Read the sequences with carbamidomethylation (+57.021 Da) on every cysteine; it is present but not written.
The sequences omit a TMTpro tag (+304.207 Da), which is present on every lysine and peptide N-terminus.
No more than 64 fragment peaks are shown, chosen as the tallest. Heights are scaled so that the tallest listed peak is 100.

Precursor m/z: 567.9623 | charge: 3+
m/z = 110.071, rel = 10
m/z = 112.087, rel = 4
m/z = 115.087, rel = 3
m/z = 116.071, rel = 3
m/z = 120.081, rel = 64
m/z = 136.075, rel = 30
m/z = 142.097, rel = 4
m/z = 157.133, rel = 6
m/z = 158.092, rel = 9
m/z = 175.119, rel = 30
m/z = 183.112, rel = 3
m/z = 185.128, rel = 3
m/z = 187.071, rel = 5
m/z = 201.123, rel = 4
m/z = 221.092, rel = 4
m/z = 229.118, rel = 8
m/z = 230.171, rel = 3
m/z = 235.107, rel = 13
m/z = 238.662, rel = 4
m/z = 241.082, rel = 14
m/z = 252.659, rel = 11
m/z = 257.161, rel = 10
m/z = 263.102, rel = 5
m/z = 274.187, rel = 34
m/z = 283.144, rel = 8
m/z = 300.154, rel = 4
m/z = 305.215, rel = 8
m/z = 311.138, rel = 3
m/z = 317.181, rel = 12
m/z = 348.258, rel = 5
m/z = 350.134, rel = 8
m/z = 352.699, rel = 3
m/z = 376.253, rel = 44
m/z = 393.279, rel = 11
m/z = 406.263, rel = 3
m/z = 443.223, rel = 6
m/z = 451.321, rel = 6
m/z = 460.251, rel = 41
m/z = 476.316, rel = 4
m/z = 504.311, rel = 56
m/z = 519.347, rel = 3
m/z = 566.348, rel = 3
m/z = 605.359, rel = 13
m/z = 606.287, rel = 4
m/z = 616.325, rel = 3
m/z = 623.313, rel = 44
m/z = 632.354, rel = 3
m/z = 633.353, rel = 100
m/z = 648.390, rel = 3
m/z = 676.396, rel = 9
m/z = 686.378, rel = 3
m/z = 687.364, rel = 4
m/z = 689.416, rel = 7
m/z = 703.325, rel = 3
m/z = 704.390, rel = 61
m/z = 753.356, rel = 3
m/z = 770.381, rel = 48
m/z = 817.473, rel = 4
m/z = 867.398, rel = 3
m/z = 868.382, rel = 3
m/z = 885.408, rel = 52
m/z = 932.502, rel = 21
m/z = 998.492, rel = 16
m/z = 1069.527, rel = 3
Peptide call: AQEALDFYGEVR
Conf.: secure
Chemical formula: C70[13C]7H117N17[15N]2O24
Monoisotopic mass: 1700.8694 Da
Mass error: -2.6 ppm
Bond coverage: 10 of 11
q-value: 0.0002
From protein: Phosphatidylinositol 3,4,5-trisphosphate 3-phosphatase and dual-specificity protein phosphatase PTEN (PTEN, P60484)
Location: 148-159
Species: Homo sapiens
Neutral mass: 1700.865 Da
Annotation: 633.353 = b(3)+; 120.081 = imm. F; 704.390 = b(4)+; 504.311 = b(2)+; 885.408 = y(7)+; 770.381 = y(6)+; 623.313 = y(5)+; 376.253 = b(1)+; 460.251 = y(4)+; 274.187 = y(2)+; 175.119 = y(1)+; 136.075 = imm. Y; 932.502 = b(6)+; 998.492 = y(8)+; 605.359 = a(3)+; 235.107 = int(DF-CO); 257.161 = y(2)-NH3+; 676.396 = a(4)+; 158.092 = y(1)-NH3+; 305.215 = whole tag; 229.118 = int(LD); 350.134 = int(YGE); 283.144 = int(FY-CO); 157.133 = int(AL-CO); 443.223 = y(4)-NH3+; 348.258 = a(1)+; 187.071 = int(GE); 263.102 = int(DF); 606.287 = y(5)-NH3+; 201.123 = int(LD-CO); 221.092 = int(YG); 687.364 = b(4)-NH3+; 476.316 = a(2)+; 817.473 = b(5)+; 300.154 = int(ALD); 112.087 = imm. R-NH3; 1069.527 = y(9)+; 185.128 = int(AL); 686.378 = b(4)-H2O+; 868.382 = y(7)-NH3+; 311.138 = int(FY); 867.398 = y(7)-H2O+; 616.325 = b(3)-NH3+; 753.356 = y(6)-NH3+

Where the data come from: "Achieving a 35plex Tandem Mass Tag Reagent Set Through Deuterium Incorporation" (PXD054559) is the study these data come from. The sample is from Homo sapiens. Experimental condition: material: cells. Protein digestion was performed with trypsin. Fragment ions were generated by HCD.